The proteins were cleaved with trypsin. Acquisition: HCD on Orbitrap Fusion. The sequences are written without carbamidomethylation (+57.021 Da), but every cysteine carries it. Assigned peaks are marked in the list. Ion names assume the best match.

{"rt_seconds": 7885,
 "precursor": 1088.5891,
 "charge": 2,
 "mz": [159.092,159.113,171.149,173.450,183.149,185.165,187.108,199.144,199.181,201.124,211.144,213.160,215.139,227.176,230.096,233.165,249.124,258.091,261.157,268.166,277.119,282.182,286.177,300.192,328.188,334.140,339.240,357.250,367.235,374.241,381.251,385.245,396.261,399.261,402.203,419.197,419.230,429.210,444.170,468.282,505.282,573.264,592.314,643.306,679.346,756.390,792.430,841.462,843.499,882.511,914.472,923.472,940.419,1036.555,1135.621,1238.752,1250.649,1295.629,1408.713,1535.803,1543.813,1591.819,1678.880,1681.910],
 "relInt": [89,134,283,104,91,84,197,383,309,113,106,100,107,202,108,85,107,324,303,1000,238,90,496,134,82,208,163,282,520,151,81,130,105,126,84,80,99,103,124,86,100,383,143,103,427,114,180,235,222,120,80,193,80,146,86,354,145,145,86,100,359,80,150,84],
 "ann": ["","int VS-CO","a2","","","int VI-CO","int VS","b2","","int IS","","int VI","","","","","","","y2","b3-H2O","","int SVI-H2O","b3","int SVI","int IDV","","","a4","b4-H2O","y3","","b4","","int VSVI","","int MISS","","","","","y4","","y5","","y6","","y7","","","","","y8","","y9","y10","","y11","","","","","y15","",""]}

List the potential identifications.
VVSVISGGNIDVLMISSMINK
Confidence: confident, 99%

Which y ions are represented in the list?
y2, y3, y4, y5, y6, y7, y8, y9, y10, y11 and y15.